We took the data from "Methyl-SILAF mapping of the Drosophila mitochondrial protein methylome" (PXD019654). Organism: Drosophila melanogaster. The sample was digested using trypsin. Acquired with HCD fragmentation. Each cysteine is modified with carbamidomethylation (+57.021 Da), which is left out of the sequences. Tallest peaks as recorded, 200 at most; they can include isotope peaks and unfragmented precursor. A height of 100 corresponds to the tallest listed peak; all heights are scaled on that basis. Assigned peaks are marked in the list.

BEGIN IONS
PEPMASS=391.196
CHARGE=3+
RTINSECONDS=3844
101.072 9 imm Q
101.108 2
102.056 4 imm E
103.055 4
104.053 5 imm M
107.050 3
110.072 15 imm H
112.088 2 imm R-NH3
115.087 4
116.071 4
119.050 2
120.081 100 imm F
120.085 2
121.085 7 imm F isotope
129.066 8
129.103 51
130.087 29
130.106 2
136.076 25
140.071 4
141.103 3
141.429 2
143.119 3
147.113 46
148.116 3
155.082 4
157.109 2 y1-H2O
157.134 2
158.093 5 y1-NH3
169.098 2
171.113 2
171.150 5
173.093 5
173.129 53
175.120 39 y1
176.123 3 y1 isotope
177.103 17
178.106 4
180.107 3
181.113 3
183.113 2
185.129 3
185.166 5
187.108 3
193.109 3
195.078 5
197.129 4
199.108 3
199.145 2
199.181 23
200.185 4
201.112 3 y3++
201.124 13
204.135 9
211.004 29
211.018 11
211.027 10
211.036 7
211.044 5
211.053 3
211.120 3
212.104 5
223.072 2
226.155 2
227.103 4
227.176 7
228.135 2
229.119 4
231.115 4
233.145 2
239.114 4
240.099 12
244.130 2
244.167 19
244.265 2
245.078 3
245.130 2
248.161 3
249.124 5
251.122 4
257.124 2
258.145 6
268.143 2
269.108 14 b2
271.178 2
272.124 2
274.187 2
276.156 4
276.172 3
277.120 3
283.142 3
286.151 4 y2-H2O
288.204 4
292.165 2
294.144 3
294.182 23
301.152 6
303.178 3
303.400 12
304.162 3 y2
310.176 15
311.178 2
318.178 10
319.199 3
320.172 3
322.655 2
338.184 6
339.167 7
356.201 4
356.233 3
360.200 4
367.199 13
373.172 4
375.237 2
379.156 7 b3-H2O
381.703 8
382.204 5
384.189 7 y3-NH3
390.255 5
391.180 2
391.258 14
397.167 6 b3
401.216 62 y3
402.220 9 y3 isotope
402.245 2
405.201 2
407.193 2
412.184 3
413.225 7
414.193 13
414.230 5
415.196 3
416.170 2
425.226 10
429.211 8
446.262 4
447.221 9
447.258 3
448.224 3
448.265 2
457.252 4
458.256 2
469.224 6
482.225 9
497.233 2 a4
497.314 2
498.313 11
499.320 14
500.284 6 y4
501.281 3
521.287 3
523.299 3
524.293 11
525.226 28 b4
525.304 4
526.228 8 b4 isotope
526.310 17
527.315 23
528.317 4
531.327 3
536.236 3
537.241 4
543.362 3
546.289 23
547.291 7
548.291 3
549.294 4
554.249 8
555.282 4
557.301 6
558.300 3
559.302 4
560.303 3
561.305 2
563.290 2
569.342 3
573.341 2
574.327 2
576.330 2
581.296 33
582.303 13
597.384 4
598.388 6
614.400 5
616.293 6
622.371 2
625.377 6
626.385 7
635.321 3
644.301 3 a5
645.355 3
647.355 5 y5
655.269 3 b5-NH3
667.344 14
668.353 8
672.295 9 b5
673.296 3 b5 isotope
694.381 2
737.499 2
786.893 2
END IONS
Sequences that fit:
1) HMQQFVPER - 99%
Modified residues: none | Formula: C51H78N16O14S | Explained intensity: 25% | Bonds covered: 7 of 8 | Source protein: Distal membrane arm assembly component 2 (Dmac2, Q9VPC1) | Species: Drosophila melanogaster | Neutral mass: 1170.566 Da | Order not fixed by the main ion series: H1-M2